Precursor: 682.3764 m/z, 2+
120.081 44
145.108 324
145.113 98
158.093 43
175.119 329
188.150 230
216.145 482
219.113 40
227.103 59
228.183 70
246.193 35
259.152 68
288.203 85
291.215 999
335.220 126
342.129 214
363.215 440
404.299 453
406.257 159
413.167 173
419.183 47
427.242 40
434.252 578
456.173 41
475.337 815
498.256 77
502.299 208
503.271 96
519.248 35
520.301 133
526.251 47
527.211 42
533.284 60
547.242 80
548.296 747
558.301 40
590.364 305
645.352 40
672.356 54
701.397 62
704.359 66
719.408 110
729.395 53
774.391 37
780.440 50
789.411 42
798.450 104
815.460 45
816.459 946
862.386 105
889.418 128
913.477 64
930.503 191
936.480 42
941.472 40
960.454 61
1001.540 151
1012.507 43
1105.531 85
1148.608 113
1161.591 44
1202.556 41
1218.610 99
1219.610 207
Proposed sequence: [iTRAQ4plex]-AFANPEDALK[iTRAQ4plex]
Confidence: secure
Other possibilities: none
PTMs: an iTRAQ 4-plex tag on the N-terminus and an iTRAQ 4-plex tag on K10 | Molecular formula: C56[13C]6H98N14[15N]2O18 | Mass error: -0.3 ppm | Matched intensity: 77% | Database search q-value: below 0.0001 | Species: Mus musculus | Order not fixed by the main ion series: none
Fragment ions: 291.215 -> y1 +K[iTRAQ4plex] | 404.299 -> y2 +L | 475.337 -> y3 +A | 590.364 -> y4 +D | 719.408 -> y5 +E | 816.459 -> y6 +P | 930.503 -> y7 +N | 1001.540 -> y8 +A | 1148.608 -> y9 +F | 216.145 -> b1 +[iTRAQ4plex]-A | 363.215 -> b2 +F | 434.252 -> b3 +A | 548.296 -> b4 +N | 645.352 -> b5 +P | 774.391 -> b6 +E | 889.418 -> b7 +D | 960.454 -> b8 +A | 701.397 -> y5-H2O | 798.450 -> y6-H2O | 913.477 -> y7-NH3 | 188.150 -> a1 | 335.220 -> a2 | 406.257 -> a3 | 520.301 -> a4 | 219.113 -> FA internal | 227.103 -> PE internal | 342.129 -> PED internal | 413.167 -> PEDA internal | 456.173 -> NPED internal | 526.251 -> PEDAL internal | 120.081 -> imm F | 145.108 -> whole tag

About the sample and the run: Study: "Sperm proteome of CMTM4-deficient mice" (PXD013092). Sampled organism(s): Mus musculus. Recorded for this sample: material: sperm; itraq mix: Cmtm4 knockout and wild type. Digestion was done with trypsin. These spectra were measured on Q Exactive.